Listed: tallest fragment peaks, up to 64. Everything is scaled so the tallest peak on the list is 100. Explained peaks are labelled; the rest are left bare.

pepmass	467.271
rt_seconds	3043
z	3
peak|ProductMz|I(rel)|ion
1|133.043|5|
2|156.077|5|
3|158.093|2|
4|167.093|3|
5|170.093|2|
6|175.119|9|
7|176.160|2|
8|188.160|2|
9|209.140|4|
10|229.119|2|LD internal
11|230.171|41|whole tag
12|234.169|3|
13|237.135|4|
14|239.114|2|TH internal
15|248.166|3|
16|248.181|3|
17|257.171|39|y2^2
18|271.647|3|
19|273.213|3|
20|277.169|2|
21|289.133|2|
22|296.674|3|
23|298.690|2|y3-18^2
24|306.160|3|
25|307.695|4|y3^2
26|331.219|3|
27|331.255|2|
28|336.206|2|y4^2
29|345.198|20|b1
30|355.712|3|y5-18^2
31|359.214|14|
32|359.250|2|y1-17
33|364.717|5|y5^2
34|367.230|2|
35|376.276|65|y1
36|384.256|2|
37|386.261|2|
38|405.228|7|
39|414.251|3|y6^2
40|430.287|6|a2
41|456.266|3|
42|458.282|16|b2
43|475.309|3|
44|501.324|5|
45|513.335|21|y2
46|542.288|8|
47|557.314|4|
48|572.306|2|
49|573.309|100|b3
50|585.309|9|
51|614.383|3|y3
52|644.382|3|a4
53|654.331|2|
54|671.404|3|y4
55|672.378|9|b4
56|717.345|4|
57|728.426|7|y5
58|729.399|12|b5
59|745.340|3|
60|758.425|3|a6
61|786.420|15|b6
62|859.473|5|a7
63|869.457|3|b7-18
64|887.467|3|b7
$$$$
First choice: [+229.1629]-DLDVGGTHK[+229.1629], 99%
Chemical formula: C55[13C]8H104N14[15N]2O19; Calculated monoisotopic mass: 1398.7873 Da; Bonds covered: 8 of 8; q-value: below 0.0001; Stretches of unproven order: none
Probably mixed in: [+229.1629]-EPEC[+57.0215]IHVMR (3+, m/z 467.24): y1 at 175.119, y2 at 306.160, y3 at 405.228, b2 at 456.266, y4 at 542.288, b3 at 585.309, b4 at 745.340

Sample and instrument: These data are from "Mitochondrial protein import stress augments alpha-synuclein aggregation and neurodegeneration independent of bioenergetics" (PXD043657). Species of origin: Mus musculus. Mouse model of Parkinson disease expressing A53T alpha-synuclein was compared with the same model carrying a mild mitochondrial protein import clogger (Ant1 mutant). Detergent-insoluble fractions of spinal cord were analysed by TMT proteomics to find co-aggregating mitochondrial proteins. Sample conditions: material: spinal cord, Triton X-100 insoluble fraction; extract: 0.5% Triton X-100 insoluble fraction. Proteins were digested with trypsin. Run on Orbitrap Fusion Lumos.